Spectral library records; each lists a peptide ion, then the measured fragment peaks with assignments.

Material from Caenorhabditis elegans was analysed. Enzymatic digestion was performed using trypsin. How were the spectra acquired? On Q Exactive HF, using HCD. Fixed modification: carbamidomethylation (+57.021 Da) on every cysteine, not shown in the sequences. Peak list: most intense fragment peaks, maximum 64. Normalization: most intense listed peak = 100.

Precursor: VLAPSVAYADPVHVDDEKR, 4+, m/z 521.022
149.044 6
167.056 37
167.081 5
168.055 5
169.052 5
169.134 4
173.128 4
175.119 13 y1
185.092 8
185.165 21 a2
207.113 18
213.159 19 b2
217.136 5
223.064 19
225.043 3
229.456 4
230.081 12
235.108 10
237.134 4
238.118 8
239.095 6
266.149 8 PSV-H2O internal
281.052 3
284.125 3 ADP internal
284.161 4 PSV internal
284.196 3 b3
299.062 100
301.060 94
303.215 9 y2
337.187 3
344.976 4
345.977 11
346.974 19
355.196 4 APSV internal
359.029 10
361.026 16
361.196 3
407.713 3
415.035 4
416.039 12
417.034 37
432.255 5 y3
449.721 32 y7^2
450.277 4 b5-H2O
468.283 4 b5
469.257 3
499.257 3 y8^2
547.783 34 y9^2
549.342 4 b6-H2O
567.353 4 b6
603.325 4
605.300 5 y10^2
638.383 3 b7
640.817 18 y11^2
662.310 13 y5
722.345 20 y12^2
731.383 16
757.866 12 y13^2
761.379 19 y6
851.408 3
898.441 20 y7
926.436 4 y17-NH3^2
937.495 4
1094.563 9 y9
Conf.: 0.99